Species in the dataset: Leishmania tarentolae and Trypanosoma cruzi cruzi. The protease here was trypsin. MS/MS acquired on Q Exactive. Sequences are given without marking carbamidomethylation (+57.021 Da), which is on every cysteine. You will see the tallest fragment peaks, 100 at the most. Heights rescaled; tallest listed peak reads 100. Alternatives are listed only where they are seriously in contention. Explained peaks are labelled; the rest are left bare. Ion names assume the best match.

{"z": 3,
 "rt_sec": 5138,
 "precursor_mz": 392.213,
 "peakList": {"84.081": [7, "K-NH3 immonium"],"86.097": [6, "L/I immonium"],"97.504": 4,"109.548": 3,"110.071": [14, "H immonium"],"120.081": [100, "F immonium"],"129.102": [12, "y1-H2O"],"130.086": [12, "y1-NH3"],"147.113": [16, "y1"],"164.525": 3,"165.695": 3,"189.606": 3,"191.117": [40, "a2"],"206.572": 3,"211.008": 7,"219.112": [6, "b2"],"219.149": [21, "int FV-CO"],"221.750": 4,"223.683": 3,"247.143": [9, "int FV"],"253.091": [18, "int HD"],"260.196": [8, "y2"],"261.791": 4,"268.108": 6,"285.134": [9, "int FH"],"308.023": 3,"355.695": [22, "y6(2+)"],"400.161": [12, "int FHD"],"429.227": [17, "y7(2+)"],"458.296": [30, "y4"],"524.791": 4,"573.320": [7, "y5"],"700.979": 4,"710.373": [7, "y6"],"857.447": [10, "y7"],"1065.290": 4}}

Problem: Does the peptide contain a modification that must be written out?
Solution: No, there is none to report.

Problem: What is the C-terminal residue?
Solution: Lysine, i.e. K.

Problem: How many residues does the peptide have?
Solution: 10 residues.

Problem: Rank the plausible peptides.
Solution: AFVFHDPTLK
Chance of being right: 0.99